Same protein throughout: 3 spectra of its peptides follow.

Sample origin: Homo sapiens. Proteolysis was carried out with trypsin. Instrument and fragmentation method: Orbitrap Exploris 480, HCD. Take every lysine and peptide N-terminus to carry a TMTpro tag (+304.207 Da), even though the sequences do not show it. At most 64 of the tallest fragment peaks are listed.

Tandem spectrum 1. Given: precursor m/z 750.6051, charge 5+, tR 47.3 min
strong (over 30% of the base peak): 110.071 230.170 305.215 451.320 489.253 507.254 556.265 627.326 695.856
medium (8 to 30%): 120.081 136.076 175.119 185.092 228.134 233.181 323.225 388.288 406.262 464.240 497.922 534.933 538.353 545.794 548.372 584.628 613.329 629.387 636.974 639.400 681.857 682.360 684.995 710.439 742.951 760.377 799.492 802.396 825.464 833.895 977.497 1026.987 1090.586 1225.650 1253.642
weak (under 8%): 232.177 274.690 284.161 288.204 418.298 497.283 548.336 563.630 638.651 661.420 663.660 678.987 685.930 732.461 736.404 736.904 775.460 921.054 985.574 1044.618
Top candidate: TREGNDLYHEM[Oxidation]IESGVINLKDATSK (99%)
Peak assignments: 110.071 immonium H, 627.326 b8++, 556.265 b11+++, 507.254 b10+++, 451.320 y1, 489.253 b6++, 695.856 b9++, 305.215 cleaved tag, 538.353 y2, 760.377 b10++, 136.076 immonium Y, 545.794 b7++, 464.240 b9+++, 639.400 y3, 825.464 y5, 742.951 y8++, 710.439 y4, 1253.642 b8, 629.387 y6++, 833.895 b11++, 977.497 b6, 799.492 y9++, 1090.586 b7, 684.995 b15+++, 1225.650 a8, 406.262 b1, 1026.987 b15++, 636.974 b13+++, 228.134 int IN, 921.054 y12++, 732.461 int LKDA, 548.336 int KD, 985.574 y13++, 661.420 int LKD, 775.460 int NLKD, 685.930 y7++

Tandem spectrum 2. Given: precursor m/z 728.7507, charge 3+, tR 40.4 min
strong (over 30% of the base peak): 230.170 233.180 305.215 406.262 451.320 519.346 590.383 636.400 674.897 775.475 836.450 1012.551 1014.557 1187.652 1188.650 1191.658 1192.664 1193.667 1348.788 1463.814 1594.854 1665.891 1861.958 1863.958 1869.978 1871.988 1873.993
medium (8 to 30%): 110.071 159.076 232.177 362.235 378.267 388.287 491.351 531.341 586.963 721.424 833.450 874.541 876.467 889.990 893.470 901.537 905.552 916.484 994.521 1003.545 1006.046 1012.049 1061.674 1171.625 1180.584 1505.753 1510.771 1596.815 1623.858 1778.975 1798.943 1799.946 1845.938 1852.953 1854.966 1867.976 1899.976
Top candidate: TIAMDGTEGLVRGQK (99%)
Peak assignments: 406.262 b1, 674.897 y10++, 590.383 b3, 305.215 cleaved tag, 836.450 b5, 1348.788 y10, 519.346 b2, 636.400 y3, 1665.891 y13, 1594.854 y12, 451.320 y1, 1463.814 y11, 775.475 y4-NH3, 531.341 y7++, 721.424 b4, 1061.674 y7, 833.450 y13++, 1180.584 b9, 159.076 int GT, 491.351 a2, 893.470 b6, 378.267 a1, 874.541 y5-NH3, 889.990 y14++, 994.521 b7, 1778.975 y14

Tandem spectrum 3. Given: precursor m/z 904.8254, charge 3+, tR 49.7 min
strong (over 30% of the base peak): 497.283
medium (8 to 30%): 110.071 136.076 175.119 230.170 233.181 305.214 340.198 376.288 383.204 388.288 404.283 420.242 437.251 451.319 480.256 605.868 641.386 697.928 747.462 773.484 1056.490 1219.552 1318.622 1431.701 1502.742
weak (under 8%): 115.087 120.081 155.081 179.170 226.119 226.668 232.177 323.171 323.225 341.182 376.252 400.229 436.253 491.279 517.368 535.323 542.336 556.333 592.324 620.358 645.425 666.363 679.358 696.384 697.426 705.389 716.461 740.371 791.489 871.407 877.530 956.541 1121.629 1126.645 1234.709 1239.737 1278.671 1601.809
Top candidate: DATSKVALVYGQMNEPPGAR (99%)
Peak assignments: 497.283 y5, 175.119 y1, 1219.552 y11, 480.256 y5-NH3, 305.214 cleaved tag, 641.386 b7++, 420.242 b1, 697.928 b8++, 1056.490 y10, 1502.742 y14, 1431.701 y13, 1318.622 y12, 605.868 b6++, 136.076 immonium Y, 747.462 b9++, 383.204 y4-NH3, 1601.809 y15, 556.333 b5++, 155.081 int PG, 226.119 int PGA, 592.324 b3, 323.171 int PPGA, 491.279 b2, 871.407 y8, 400.229 y4, 740.371 y7, 679.358 b4

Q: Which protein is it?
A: ATP synthase F(1) complex subunit beta, mitochondrial (ATP5F1B, P06576).

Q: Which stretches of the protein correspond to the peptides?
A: TIAMDGTEGLVRGQK (110-124), TREGNDLYHEMIESGVINLKDATSK (240-264), DATSKVALVYGQMNEPPGAR (260-279).

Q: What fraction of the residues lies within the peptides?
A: That is 55 of 529 residues, so 10%.